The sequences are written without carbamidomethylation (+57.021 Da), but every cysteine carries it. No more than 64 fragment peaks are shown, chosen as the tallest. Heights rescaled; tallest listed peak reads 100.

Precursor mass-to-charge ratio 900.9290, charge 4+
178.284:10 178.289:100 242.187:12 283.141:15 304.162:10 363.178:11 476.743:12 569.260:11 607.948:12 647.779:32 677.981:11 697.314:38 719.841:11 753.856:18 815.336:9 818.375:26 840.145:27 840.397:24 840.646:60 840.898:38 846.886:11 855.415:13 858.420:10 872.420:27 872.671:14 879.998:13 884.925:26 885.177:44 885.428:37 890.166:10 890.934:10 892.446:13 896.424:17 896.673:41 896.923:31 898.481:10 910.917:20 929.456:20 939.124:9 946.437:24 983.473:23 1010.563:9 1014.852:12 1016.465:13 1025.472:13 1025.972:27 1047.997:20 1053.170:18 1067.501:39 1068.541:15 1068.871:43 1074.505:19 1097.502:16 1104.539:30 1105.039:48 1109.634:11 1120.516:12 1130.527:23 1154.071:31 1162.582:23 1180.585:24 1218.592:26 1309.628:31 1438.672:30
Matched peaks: 242.187 internal-LK, 304.162 y2, 363.178 b3-H2O, 476.743 y7(2+), 647.779 b12(2+), 697.314 b13(2+), 719.841 y11(2+), 753.856 b14(2+), 815.336 b7, 818.375 b15(2+), 840.145 y30(4+), 840.397 y30(4+) isotope, 840.646 y30(4+) 2nd isotope, 840.898 y30(4+) 3rd isotope, 846.886 b16(2+), 855.415 y14(2+), 858.420 y22(3+), 884.925 precursor-CH4SO(4+), 885.177 precursor-CH4SO(4+) isotope, 885.428 precursor-CH4SO(4+) 2nd isotope, 890.934 y15(2+), 896.424 precursor-H2O(4+), 896.673 precursor-NH3(4+), 896.923 precursor-NH3(4+) isotope, 910.917 b17(2+), 929.456 y25(3+), 946.437 b18(2+), 983.473 y17(2+), 1016.465 b20-H2O(2+), 1025.472 b20(2+), 1025.972 b20(2+) isotope, 1047.997 y18(2+), 1067.501 y8, 1104.539 y19(2+), 1105.039 y19(2+) isotope, 1154.071 y20(2+), 1162.582 y9-H2O, 1180.585 y9, 1218.592 y21(2+), 1309.628 y10, 1438.672 y11
Leading candidate: DKHM(ox)TADAAAHEVIEGQASALEELDDEYLKER
Reliability: 0.99
Modified residues: oxidation on M4
Backbone bonds with an ion: 18 of 31
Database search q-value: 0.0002
Protein: Phosphoenolpyruvate-protein phosphotransferase (ptsI, P08839)
Protein positions: 95-126
Taxon: Escherichia coli
Observed mass: 3599.687 Da

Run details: Source species: Escherichia coli. The study examines how the 30S ribosomal subunit is recruited to mRNAs by ribosomal protein bS1 and RNA polymerase, combining cryo-EM, single-molecule fluorescence and whole-cell cross-linking mass spectrometry. These runs are peptide size-exclusion fractions of one cross-linked E. coli sample enriched by RNA polymerase (RpoB) pull-down, each injected once or twice. Conditions of this sample: fraction: peptide SEC fraction 6. Cleavage enzyme: trypsin. MS instrument: Orbitrap Fusion Lumos | fragmentation: HCD.